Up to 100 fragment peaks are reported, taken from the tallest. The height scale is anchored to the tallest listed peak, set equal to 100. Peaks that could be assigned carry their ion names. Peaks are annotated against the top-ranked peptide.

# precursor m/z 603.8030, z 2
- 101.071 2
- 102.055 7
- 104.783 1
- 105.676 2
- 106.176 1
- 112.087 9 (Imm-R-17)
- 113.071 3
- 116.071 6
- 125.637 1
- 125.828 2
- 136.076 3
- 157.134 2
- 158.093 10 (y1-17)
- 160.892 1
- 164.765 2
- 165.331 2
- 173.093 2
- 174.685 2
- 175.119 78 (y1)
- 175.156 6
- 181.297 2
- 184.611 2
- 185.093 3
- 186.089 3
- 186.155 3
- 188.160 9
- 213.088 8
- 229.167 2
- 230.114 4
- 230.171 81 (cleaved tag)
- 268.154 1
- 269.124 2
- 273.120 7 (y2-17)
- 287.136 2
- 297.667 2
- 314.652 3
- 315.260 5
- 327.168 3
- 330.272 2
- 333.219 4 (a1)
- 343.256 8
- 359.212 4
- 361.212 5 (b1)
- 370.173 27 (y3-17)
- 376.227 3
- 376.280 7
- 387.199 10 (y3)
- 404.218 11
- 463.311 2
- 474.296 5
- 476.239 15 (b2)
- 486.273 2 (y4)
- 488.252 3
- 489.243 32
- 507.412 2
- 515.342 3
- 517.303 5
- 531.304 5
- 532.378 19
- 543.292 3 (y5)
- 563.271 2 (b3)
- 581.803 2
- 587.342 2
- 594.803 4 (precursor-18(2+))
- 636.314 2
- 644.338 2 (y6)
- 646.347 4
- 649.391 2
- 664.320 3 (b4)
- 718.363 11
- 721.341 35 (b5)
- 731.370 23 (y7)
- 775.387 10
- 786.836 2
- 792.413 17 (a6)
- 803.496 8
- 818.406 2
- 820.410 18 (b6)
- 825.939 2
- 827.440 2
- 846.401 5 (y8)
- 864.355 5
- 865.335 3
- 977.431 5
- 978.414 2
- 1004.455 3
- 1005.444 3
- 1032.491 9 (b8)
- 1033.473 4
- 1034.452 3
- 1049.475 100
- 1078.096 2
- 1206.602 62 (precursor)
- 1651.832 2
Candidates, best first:
1. (tmt)-MDSTGVPDR, confident
PTMs: a TMT 6/10/11-plex tag on the N-terminus
Elemental formula: C46[13C]4H84N13[15N]O18S
Theoretical neutral mass: 1205.5913 Da
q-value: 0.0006
Measured neutral mass: 1205.591 Da
Order not fixed by the main ion series: P7-D8

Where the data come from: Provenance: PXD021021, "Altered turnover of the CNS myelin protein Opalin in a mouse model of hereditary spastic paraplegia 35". In terms of species, the sample is from Mus musculus. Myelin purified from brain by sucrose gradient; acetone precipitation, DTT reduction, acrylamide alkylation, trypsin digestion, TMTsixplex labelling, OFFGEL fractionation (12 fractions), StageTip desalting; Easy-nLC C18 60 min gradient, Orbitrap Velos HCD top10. The sample: material: brain myelin; mixed conditions: wild type and FA2H knockout at 6, 13 and 17 months. Proteins were proteolysed with trypsin. The data come from LTQ Orbitrap Velos. Peaks come from MaxQuant's processed lists, in which most multiply charged fragments are given as 1+.